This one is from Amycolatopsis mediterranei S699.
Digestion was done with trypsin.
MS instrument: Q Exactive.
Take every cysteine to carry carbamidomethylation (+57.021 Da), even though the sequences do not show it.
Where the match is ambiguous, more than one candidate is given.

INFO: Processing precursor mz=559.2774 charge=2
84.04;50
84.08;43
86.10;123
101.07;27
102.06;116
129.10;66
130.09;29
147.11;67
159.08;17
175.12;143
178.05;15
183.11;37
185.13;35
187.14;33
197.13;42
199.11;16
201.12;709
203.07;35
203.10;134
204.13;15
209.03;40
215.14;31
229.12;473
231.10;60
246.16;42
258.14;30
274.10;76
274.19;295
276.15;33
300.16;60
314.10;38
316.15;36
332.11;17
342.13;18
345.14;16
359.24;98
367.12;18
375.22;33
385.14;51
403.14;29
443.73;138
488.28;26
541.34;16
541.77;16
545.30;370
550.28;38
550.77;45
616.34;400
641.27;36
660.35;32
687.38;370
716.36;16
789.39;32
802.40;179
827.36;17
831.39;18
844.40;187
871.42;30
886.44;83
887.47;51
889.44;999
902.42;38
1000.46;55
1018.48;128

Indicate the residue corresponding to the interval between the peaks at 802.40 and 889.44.
The match is serine (S): gap 87.04, residue mass 87.03.

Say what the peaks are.
175.12 y1 | 246.16 y2 | 359.24 y3 | 488.28 y4 | 545.30 y5 | 616.34 y6 | 687.38 y7 | 802.40 y8 | 889.44 y9 | 1018.48 y10 | 229.12 b2 | 316.15 b3 | 1000.46 y10-H2O | 201.12 a2 | 185.13 internal-IA | 203.07 internal-SD | 274.10 internal-SDA | 300.16 internal-GEI | 314.10 internal-ESD-H2O | 332.11 internal-ESD | 345.14 internal-SDAA | 403.14 internal-ESDA | 84.04 E-H2O immonium | 86.10 L/I immonium | 102.06 E immonium

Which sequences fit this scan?
VESDAAGEIAR
Certainty: 99%

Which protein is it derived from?
methylmalonate-semialdehyde dehydrogenase (CoA acylating) (RAM_34045, A0A9R0P2Q7), residues 95 to 105.

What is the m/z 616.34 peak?
The signal at m/z 616.34 is annotated y6: the last 6 residues (AGEIAR), charge 1+.